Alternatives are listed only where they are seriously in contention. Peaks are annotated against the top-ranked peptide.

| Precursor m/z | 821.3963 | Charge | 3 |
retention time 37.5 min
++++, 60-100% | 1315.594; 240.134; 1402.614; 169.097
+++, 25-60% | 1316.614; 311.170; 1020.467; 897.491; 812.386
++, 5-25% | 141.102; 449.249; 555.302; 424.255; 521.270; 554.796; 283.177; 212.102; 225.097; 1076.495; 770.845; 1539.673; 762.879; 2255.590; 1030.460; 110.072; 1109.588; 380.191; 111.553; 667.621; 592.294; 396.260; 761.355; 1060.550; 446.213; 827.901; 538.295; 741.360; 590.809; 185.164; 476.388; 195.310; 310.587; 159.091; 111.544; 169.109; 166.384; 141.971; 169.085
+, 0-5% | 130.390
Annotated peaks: 812.386: y7, 1030.460: y9 +SM, 1315.594: y12 +PST, 1402.614: y13 +S, 1539.673: y14 +H, 1076.495: y21 2+, 169.097: b2 +PA, 240.134: b3 +A, 311.170: b4 +A, 424.255: b5 +L, 538.295: b6 +N, 1060.550: b12, 521.270: b6-NH3, 141.102: a2, 283.177: a4, 396.260: a5, 225.097: int. HS, 110.072: imm. H
First choice: PAAALNAAGSVHSPSTSMATSSQYR
Chance of being right: 90%
Mods: none
Molecular formula: C102H164N32O37S
Precursor mass error: +0.6 ppm
Backbone bonds with an ion: 10 of 24
From protein: Cyclin-dependent kinase 2-associated protein 1 (CDK2AP1, O14519)
Residues: 12-36
Taxon: Homo sapiens

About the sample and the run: This sample is of Homo sapiens origin. Fragmentation was carried out by HCD.